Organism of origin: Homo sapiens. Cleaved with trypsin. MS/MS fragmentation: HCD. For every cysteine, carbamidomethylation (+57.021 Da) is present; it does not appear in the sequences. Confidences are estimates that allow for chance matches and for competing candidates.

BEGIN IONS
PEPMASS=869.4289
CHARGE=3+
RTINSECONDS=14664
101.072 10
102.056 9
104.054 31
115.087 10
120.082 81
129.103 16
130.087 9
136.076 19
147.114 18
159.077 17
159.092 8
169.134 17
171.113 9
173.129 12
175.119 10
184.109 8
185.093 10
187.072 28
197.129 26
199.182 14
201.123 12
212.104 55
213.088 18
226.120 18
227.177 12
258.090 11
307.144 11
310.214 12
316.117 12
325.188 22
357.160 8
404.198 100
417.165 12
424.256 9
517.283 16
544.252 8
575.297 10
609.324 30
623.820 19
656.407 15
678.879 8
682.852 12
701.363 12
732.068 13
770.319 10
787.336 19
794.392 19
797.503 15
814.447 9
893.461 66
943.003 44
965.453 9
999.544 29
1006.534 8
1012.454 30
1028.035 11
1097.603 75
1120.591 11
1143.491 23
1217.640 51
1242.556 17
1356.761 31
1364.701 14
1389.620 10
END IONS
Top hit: AGTAGWNEPQMVFPNIVNYLPCK (0.99)
Modified residues: only the fixed ones; Formula: C118H176N30O33S2; Calculated mass: 2605.2458 Da; Matched intensity: 61%; Backbone bonds with an ion: 14 of 22; Protein's organism: Homo sapiens; Order not fixed by the main ion series: A1-W6, N7-E8, P9-Q10, N18-Y19
Labelled peaks:
147.11 y1
307.14 y2
404.20 y3
517.28 y4
794.39 y6
893.46 y7
1006.53 y8
1120.59 y9
1217.64 y10
609.32 y10²⁺
1364.70 y11
682.85 y11²⁺
544.25 b6
787.34 b8
1012.45 b10
1143.49 b11
1242.56 b12
1389.62 b13
129.10 y1-H2O
130.09 y1-NH3
212.10 b3-H2O
770.32 b8-NH3
101.07 a2
159.08 internal-GT
226.12 internal-PQ
258.09 internal-PC
325.19 internal-PNI
357.16 internal-PQM
424.26 internal-PNIV
701.36 internal-PNIVNY
102.06 Imm-E
104.05 Imm-M
120.08 Imm-F
136.08 Imm-Y
159.09 Imm-W